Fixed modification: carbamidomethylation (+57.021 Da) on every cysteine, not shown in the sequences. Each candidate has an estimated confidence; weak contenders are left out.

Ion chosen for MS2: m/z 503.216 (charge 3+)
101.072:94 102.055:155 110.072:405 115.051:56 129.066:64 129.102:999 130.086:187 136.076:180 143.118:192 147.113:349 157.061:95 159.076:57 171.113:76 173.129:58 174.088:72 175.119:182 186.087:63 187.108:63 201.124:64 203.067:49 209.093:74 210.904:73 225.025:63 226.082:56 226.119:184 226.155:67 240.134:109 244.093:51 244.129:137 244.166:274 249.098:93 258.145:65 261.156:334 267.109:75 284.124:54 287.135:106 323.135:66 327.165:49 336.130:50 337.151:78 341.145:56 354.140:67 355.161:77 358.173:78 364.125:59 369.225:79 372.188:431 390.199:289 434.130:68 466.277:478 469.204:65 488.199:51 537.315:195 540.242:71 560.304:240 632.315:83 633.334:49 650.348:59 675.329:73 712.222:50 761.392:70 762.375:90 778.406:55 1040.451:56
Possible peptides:
1) NSEHYDSDGIENK (prob. 99%)
Elemental formula: C61H90N18O27 | Theoretical neutral mass: 1506.6223 Da | Share of listed intensity explained: 49% | Bonds covered: 6 of 12 | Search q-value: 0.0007
Interpreted peaks: [(102.055, "E immonium"), (110.072, "H immonium"), (129.102, "y1-H2O+"), (130.086, "y1-NH3+"), (136.076, "Y immonium"), (147.113, "y1+"), (174.088, "a2+"), (226.082, "b4-NH3++"), (244.129, "y2-NH3+"), (261.156, "y2+"), (336.130, "SEH-H2O internal"), (354.140, "SEH internal"), (372.188, "y3-H2O+"), (390.199, "y3+"), (560.304, "y5+"), (675.329, "y6+"), (1040.451, "y9+")]

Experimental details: The sample material stems from Macrostomum lignano. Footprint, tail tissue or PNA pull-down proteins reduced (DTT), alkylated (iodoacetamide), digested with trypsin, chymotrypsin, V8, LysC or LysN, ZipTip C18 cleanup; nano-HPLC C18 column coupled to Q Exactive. Conditions of this sample: strain: DV1. The peptides come from proteins digested with trypsin. Recorded with HCD fragmentation (instrument: Q Exactive).